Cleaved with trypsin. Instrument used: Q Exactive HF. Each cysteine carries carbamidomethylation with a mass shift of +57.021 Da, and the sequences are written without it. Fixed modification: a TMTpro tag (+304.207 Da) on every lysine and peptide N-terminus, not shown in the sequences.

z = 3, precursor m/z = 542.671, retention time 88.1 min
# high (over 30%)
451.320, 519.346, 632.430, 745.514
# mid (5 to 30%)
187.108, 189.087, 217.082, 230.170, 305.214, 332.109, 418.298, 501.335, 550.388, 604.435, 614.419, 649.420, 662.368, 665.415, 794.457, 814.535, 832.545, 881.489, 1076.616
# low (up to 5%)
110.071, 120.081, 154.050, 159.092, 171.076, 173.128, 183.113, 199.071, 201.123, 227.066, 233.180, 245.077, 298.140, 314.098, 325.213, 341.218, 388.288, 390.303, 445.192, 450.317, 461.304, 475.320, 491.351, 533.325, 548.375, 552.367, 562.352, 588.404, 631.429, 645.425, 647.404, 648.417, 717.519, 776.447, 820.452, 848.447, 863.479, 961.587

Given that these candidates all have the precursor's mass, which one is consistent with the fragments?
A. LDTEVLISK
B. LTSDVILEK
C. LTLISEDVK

Option C: LTLISEDVK. Matched ions (b and y): 3 for A, 3 for B and 12 for C.

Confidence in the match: 99%
Peak identities:
  173.128 internal-IS-CO
  183.113 internal-IS-H2O
  189.087 internal-SE-CO
  199.071 internal-SE-H2O
  201.123 internal-IS
  217.082 internal-SE
  227.066 internal-ED-H2O
  245.077 internal-ED
  305.214 cleaved tag
  314.098 internal-SED-H2O
  332.109 internal-SED
  390.303 a1
  418.298 b1
  445.192 internal-ISED
  451.320 y1
  491.351 a2
  501.335 b2-H2O
  519.346 b2
  550.388 y2
  604.435 a3
  614.419 b3-H2O
  632.430 b3
  647.404 y3-H2O
  665.415 y3
  717.519 a4
  745.514 b4
  776.447 y4-H2O
  794.457 y4
  814.535 b5-H2O
  832.545 b5
  863.479 y5-H2O
  881.489 y5
  961.587 b6
  1076.616 b7